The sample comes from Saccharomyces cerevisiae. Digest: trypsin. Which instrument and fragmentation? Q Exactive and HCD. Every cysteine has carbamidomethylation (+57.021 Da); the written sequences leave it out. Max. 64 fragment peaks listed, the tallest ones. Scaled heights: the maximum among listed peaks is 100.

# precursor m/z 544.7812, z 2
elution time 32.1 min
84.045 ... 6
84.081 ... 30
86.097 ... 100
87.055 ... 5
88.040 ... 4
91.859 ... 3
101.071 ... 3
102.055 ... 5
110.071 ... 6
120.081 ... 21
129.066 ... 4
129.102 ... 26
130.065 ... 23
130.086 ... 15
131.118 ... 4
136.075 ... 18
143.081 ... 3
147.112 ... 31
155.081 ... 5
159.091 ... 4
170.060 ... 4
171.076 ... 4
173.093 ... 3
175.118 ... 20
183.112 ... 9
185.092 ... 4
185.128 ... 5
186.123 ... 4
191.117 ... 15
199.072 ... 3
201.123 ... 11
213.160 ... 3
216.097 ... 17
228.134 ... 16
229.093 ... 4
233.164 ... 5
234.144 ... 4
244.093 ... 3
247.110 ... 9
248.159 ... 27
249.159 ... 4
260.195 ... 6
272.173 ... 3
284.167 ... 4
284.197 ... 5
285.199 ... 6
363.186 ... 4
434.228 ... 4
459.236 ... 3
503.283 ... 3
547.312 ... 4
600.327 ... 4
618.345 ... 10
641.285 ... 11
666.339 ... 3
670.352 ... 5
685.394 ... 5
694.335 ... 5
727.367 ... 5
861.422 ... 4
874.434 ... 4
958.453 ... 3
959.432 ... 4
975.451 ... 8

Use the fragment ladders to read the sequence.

A precursor at m/z 544.7812 with charge 2+ means a neutral mass of 1087.548 Da.

The y-ion series, read from the C-terminus, with a start of 19.018 (water plus a proton):
y1 147.112: +128.094 = K
y2 248.159: +101.047 = T
y3 363.186: +115.027 = D
y4 434.228: +71.042 = A
y5 547.312: +113.084 = L/I
y6 618.345: +71.033 = A
y8 861.422: +243.077 = a gap consistent with D + Q, or E + N
Step from the last y ion to MH+: 227.13 = a gap consistent with A + R, or L/I + N, or Q + V

These singly charged ions give only part of the sequence: [227.13 Da][243.077 Da]ALADTK. Mass does not tell L from I, so L stands for either.

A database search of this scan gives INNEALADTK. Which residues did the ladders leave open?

Gap 227.13 -> IN (227.127)
Gap 243.077 -> NE (243.086)
Whole peptide: calculated 1087.551 Da, measured 1087.548.

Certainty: 99%
Ions assigned: 86.10 -> L/I immonium, 147.11 -> y1, 84.08 -> K-NH3 immonium, 248.16 -> y2, 129.10 -> y1-H2O, 228.13 -> b2, 130.09 -> y1-NH3, 618.35 -> y6, 84.05 -> E-H2O immonium, 87.06 -> N immonium, 102.06 -> E immonium, 547.31 -> y5, 861.42 -> y8, 88.04 -> D immonium, 363.19 -> y3, 600.33 -> y6-H2O, 434.23 -> y4, 958.45 -> y9-NH3